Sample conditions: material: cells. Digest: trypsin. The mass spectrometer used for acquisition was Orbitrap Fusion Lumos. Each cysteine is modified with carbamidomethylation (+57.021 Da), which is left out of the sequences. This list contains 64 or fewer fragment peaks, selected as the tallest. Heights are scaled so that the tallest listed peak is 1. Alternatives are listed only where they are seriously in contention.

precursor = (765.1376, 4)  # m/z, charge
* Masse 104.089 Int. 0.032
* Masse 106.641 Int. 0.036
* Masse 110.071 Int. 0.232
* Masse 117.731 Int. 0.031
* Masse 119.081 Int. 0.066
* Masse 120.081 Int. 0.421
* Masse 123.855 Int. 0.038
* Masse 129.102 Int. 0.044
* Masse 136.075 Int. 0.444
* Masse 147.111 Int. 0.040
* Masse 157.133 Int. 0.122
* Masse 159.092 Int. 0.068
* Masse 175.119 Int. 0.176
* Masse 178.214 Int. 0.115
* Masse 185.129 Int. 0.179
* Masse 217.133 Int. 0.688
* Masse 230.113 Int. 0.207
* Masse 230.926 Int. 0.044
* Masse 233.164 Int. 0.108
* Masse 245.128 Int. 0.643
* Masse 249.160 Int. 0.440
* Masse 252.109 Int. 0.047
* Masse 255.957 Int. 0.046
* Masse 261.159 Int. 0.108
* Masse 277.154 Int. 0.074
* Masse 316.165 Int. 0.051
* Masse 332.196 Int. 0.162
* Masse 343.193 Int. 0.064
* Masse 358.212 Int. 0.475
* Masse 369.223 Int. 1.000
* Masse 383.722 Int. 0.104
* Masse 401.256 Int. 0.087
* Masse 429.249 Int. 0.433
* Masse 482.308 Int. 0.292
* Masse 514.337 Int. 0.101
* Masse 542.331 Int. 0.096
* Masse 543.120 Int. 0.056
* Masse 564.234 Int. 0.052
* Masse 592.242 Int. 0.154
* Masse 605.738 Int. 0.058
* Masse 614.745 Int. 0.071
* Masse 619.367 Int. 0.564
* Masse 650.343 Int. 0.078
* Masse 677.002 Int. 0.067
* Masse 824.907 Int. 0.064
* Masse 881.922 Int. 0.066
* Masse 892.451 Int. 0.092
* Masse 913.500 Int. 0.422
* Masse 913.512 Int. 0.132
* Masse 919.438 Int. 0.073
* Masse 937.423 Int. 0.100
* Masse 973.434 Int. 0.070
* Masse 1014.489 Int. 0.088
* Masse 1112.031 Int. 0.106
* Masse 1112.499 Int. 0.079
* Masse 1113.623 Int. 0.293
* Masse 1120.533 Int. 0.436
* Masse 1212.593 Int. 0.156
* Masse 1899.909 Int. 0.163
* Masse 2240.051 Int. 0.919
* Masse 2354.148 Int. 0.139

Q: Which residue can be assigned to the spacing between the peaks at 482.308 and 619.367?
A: The spacing comes out at 137.059. That corresponds to histidine (H), residue mass 137.059.

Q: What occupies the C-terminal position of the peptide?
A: Arginine, i.e. R.

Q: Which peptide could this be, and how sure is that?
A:
1. YLPFLALPDGAHNYQEDTVFFHLPPR	99%

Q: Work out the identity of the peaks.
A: y(1) +R at 175.12, y(3) +PP at 369.22, y(4) +L at 482.31, y(5) +H at 619.37, y(6)²⁺ +F at 383.72, y(7) +F at 913.50, y(9) +TV at 1113.62, y(13)²⁺ at 824.91, y(14)²⁺ +N at 881.92, y(15) +H at 1899.91, y(17)²⁺ +GA at 1014.49, y(19) +PD at 2240.05, y(19)²⁺ at 1120.53, y(21)²⁺ +AL at 1212.59, b(2) +YL at 277.15, a(2) at 249.16, int(LA-CO) at 157.13, int(LA) at 185.13, int(PF-CO) at 217.13, int(FL-CO) at 233.16, int(PF) at 245.13, int(HN) at 252.11, int(FL) at 261.16, int(FLA) at 332.20, int(LPF) at 358.21, int(PFLA) at 429.25, int(PFLAL) at 542.33, H immonium at 110.07, F immonium at 120.08, Y immonium at 136.08